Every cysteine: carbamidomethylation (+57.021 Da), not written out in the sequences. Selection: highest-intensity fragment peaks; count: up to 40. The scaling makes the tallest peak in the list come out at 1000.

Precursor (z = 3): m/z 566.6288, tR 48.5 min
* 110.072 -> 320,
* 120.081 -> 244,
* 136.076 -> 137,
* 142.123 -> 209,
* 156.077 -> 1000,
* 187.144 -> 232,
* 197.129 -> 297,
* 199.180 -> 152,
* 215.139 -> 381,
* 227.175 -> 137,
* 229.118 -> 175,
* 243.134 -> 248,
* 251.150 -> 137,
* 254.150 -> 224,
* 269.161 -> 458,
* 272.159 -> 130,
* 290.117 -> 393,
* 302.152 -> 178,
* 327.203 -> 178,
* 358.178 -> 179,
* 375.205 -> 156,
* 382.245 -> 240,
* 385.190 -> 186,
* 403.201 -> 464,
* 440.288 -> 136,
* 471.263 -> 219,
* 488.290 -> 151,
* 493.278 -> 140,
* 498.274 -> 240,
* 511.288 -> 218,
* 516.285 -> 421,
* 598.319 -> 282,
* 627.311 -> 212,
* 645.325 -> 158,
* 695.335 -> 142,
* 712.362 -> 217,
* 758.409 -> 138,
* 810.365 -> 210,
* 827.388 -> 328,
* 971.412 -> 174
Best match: ITGMLLEIDNSELLH [very strong]
Calculated mass: 1696.8706 Da; Precursor error: -3.5 ppm; Matched intensity: 81%; Cleavages seen: 12 of 14; Residues the ladder does not order: I1-T2, L6-E7
What each peak is:
156.077  y1
269.161  y2
382.245  y3
511.288  y4
598.319  y5
712.362  y6
827.388  y7
215.139  b2
272.159  b3
403.201  b4
516.285  b5
758.409  b7
251.150  y2-18
493.278  y4-18
695.335  y6-17
810.365  y7-17
197.129  b2-18
254.150  b3-18
385.190  b4-18
498.274  b5-18
187.144  a2
375.205  a4
488.290  a5
199.180  int LL-28
227.175  int LL
229.118  int ID
243.134  int LE
290.117  int TGM
302.152  int GML
110.072  imm H

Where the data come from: Species of origin: Homo sapiens. Fragmented by HCD.